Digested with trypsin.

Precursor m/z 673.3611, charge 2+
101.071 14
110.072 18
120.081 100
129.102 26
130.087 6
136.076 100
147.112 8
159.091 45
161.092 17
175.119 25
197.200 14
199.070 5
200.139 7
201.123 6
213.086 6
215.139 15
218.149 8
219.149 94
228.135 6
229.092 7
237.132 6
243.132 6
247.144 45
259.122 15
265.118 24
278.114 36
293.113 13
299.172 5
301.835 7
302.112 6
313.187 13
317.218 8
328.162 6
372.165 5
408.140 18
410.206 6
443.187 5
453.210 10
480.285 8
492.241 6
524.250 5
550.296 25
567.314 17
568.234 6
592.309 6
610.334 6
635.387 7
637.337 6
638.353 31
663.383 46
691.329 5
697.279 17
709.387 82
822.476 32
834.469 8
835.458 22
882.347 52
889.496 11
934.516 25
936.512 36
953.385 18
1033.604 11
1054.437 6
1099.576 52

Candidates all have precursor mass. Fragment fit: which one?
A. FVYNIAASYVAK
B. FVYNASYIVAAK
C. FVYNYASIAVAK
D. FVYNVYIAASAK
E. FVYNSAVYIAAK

Candidate A, FVYNIAASYVAK. Counting the matched b and y ions gives 15 for A, 9 for B, 10 for C, 9 for D and 9 for E.

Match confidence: high
Peak identities: 147.112 is y(1), 218.149 is y(2), 317.218 is y(3), 480.285 is y(4), 567.314 is y(5), 638.353 is y(6), 709.387 is y(7), 822.476 is y(8), 936.512 is y(9), 1099.576 is y(10), 550.296 is y(10) 2+, 247.144 is b(2), 410.206 is b(3), 524.250 is b(4), 637.337 is b(5), 129.102 is y(1)-H2O, 130.087 is y(1)-NH3, 200.139 is y(2)-H2O, 201.123 is y(2)-NH3, 219.149 is a(2), 228.135 is int. NI, 278.114 is int. YN, 299.172 is int. NIA, 120.081 is imm. F, 136.076 is imm. Y
Probably co-isolated: HVELALWDTAGQEDYDR, charge 3, m/z 673.31; its peaks: 175.119 is y(1), 237.132 is b(2), 453.210 is y(3), 568.234 is y(4), 663.383 is b(6), 697.279 is y(5), 1054.437 is y(9)